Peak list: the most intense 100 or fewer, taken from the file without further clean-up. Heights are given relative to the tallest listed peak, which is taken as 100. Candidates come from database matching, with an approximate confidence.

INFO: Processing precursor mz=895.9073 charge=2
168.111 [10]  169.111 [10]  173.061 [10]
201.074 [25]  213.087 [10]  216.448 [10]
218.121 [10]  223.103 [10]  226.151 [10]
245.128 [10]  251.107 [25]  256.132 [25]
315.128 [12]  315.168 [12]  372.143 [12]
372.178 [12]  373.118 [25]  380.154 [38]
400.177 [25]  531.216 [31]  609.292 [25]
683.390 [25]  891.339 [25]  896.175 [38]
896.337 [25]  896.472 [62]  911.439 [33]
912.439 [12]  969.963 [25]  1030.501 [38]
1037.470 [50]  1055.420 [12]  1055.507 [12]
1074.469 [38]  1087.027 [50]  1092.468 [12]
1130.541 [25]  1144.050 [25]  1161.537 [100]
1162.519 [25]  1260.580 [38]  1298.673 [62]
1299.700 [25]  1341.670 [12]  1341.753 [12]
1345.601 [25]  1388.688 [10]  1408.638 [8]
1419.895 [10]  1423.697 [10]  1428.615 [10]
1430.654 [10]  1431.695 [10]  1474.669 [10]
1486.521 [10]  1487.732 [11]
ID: DGMNLVSYEYIAC(cam)QK, probable, 90%
Mods: carbamidomethylation on C13
Formula: C77H119N19O26S2
Monoisotopic mass: 1789.8015 Da
Precursor error: -0.8 ppm
Share of listed intensity explained: 16%
Cleavages seen: 5 of 14
Precursor neutral mass: 1789.800 Da
Order not shown by the fragments: D1-G2, N4-L5, S7-Y8, E9-K15
Annotated peaks: y9 1161.537, y10 1260.580, y7 911.439, y7 iso1 912.439, y12 1487.732, b2 173.061

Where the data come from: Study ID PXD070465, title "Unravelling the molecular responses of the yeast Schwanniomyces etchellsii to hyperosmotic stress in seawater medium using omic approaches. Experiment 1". Sample conditions: organism: Schwanniomyces etchellsii; strain: CECT 11406; material: yeast cells. Digest: trypsin. Recorded on TripleTOF 6600+.